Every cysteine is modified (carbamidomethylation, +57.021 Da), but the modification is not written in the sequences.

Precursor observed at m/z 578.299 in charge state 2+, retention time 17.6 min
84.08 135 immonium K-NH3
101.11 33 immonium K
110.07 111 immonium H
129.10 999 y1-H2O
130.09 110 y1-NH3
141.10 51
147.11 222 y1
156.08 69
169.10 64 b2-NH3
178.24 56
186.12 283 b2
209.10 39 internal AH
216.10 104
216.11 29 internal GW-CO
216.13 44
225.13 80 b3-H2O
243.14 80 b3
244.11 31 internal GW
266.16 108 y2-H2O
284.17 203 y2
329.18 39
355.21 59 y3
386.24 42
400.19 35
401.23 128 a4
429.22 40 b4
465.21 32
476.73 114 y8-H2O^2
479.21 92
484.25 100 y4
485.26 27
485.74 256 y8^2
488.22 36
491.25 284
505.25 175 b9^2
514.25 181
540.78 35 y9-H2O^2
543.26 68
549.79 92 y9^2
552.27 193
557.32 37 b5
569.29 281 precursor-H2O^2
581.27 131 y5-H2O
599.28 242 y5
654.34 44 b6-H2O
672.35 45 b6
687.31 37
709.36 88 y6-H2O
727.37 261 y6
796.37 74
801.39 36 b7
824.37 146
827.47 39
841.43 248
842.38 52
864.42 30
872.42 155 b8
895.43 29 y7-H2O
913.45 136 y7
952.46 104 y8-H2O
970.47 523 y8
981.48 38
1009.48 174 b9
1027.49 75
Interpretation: GKGWKDEAHK - 0.99
PTMs: none
Elemental formula: C51H78N16O15
Intensity explained: 74%
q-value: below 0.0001
Neutral mass: 1154.583 Da
Order not shown by the fragments: none

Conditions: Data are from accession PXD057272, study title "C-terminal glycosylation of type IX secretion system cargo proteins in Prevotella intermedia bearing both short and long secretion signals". The sample analysed here came from Prevotella intermedia ATCC 25611 = DSM 20706. Experimental condition: strain: ATCC 25611; medium: brain-heart infusion and tryptic soy broth with hemin, vitamin K and cysteine; time: 24 h growth. Digested with trypsin. Source instrument: Orbitrap Fusion Lumos.